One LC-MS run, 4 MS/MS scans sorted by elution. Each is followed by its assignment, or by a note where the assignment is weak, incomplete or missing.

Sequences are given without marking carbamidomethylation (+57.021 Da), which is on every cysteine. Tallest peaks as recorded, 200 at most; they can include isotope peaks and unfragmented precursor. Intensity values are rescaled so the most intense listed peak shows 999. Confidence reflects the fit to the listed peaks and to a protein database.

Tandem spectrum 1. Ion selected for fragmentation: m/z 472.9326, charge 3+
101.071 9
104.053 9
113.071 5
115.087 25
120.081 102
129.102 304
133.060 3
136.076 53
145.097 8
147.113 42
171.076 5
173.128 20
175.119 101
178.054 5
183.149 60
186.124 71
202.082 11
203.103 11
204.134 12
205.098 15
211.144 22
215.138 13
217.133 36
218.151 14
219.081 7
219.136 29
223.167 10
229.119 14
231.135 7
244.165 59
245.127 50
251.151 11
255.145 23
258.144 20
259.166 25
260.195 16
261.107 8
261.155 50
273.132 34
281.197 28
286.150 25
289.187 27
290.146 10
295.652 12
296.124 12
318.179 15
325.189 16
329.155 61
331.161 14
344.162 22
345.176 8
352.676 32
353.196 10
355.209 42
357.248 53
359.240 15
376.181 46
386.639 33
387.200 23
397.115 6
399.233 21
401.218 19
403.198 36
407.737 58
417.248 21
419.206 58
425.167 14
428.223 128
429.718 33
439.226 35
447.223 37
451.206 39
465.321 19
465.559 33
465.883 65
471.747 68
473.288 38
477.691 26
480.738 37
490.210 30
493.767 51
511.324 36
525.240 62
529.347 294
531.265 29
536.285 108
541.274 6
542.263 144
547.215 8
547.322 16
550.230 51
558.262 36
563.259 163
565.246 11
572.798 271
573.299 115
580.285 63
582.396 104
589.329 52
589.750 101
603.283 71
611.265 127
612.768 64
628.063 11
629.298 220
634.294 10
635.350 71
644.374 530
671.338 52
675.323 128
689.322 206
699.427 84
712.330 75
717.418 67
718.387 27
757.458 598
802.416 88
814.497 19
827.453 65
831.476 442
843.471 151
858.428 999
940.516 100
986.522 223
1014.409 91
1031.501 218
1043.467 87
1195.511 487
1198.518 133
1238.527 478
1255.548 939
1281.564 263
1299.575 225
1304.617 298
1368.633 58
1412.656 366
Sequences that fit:
- LGFIKPSEQQAAK (90%)
PTMs: none
Share of listed intensity explained: 15%
Bond coverage: 7 of 12
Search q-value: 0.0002
Annotated peaks: 101.071 -> immonium Q | 120.081 -> immonium F | 129.102 -> y1-H2O | 145.097 -> y3^2 | 147.113 -> y1 | 218.151 -> y2 | 289.187 -> y3 | 318.179 -> b3 | 399.233 -> y4-H2O | 417.248 -> y4 | 429.718 -> y8^2 | 493.767 -> y9^2 | 858.428 -> y8 | 986.522 -> y9

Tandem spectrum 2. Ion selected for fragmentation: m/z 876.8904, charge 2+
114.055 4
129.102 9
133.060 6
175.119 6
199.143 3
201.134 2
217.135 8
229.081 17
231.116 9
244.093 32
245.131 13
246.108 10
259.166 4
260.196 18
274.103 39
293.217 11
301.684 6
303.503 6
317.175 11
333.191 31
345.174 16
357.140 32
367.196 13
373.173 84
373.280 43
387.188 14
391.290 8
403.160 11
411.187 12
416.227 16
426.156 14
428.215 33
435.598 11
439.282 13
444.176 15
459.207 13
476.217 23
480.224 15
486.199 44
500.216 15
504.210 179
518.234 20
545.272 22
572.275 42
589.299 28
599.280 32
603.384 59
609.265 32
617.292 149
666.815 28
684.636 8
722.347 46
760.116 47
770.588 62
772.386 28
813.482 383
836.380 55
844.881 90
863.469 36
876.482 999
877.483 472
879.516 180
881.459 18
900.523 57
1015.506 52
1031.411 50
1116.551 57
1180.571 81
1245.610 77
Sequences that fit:
- [Acetyl]-ADQSETDKNIEM[Oxidation]WK (90%)
PTMs: acetylation on the N-terminus and oxidation on M12
Share of listed intensity explained: 13%
Bond coverage: 10 of 13
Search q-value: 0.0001
Annotated peaks: 114.055 -> b1 | 129.102 -> y1-H2O | 229.081 -> b2 | 333.191 -> y2 | 357.140 -> b3 | 416.227 -> y3-CH4SO | 426.156 -> b4-H2O | 444.176 -> b4 | 480.224 -> y3 | 545.272 -> y4-CH4SO | 609.265 -> y4 | 722.347 -> y5 | 836.380 -> y6 | 1031.411 -> b9 | 1180.571 -> y9 | 1245.610 -> y10-CH4SO

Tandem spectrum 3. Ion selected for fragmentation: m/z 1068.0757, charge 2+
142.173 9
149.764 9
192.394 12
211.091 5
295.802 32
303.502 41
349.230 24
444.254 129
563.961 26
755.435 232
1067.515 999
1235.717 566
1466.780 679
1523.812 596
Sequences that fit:
- VAEVAAAGGSSPLAAQPLTPATR (60%)
- something unlisted (40%)
Annotated peaks: 444.254 -> y4 | 755.435 -> y7 | 1235.717 -> y12 | 1466.780 -> y15 | 1523.812 -> y16

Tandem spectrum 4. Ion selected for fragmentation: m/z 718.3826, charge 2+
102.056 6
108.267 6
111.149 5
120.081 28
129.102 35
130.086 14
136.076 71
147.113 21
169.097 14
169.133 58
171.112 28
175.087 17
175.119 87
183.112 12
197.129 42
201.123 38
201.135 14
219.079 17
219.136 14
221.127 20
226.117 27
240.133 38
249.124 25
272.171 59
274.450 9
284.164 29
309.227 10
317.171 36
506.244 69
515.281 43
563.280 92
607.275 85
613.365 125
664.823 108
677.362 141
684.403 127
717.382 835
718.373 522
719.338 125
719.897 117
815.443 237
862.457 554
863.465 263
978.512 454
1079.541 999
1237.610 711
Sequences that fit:
- VGTVTYMAPEVLR (95%)
PTMs: none
Share of listed intensity explained: 19%
Bond coverage: 5 of 12
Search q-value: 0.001
Annotated peaks: 102.056 -> immonium E | 129.102 -> a2 | 136.076 -> immonium Y | 169.097 -> int(AP) | 175.119 -> y1 | 183.112 -> int(TV-H2O) | 201.123 -> int(TV) | 240.133 -> b3-H2O | 613.365 -> y5 | 684.403 -> y6 | 815.443 -> y7 | 978.512 -> y8

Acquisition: Sample species: Chlamydomonas reinhardtii. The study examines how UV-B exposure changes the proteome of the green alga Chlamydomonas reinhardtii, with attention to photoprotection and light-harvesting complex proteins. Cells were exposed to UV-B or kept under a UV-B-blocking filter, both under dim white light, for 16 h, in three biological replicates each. The sample: material: cells, membrane-enriched pellet; treatment: UV-B; time: 16 h; medium: High Salt Medium. Proteolytic enzyme: trypsin. Acquisition was done on Q Exactive HF.